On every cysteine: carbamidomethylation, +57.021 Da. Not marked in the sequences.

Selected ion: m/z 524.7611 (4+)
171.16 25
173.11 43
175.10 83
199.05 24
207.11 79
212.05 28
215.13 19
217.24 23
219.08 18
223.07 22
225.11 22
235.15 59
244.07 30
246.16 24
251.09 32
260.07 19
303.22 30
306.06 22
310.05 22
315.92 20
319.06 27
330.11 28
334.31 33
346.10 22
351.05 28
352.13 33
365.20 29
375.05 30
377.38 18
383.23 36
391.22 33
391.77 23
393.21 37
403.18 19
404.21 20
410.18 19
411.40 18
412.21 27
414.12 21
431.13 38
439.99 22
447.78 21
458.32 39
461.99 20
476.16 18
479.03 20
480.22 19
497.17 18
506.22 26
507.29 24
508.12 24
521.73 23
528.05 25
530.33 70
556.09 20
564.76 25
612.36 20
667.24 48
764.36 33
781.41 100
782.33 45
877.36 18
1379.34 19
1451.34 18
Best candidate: MDQTYSLESFLNHVQKR, 99%
PTMs: none
Formula: C91H142N26O29S
Calculated mass: 2095.0157 Da
Intensity explained: 35%
Cleavages seen: 11 of 16
Source protein: NADP-specific glutamate dehydrogenase (gdhA, P00370)
Protein positions: 1-17
Protein's organism: Escherichia coli
Residues whose order the peaks leave open: M1-Q3, Y5-E8
Assignments: 781.41 [y6]; 175.10 [y1]; 530.33 [y4]; 667.24 [y5]; 782.33 [y6 isotope]; 431.13 [y3]; 334.31 [y5^2+]; 764.36 [y6-NH3]; 391.22 [y6^2+]; 375.05 [b3]; 303.22 [y2]; 528.05 [b9^2+]; 564.76 [y9^2+]; 521.73 [y8^2+]; 447.78 [y7^2+]; 219.08 [a2]; 476.16 [b4]

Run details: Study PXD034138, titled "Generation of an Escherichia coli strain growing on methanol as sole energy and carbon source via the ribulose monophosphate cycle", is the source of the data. Sample origin: Escherichia coli. The study compares the proteome of an ancestral methanol-dependent Escherichia coli strain (BW25113 ΔfrmA ΔtpiA expressing mdh, hps and phi) grown on methanol plus pyruvate with that of an evolved synthetic methylotroph grown on methanol alone. Five biological replicate cultures per strain were harvested at mid-exponential phase and analysed by label-free proteomics. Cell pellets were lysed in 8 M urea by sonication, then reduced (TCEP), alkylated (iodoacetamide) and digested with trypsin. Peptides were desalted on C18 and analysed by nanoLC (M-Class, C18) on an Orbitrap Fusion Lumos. The protease here was trypsin. Spectrometer: Orbitrap Fusion Lumos. Expect fragment mass errors of up to 0.5 m/z.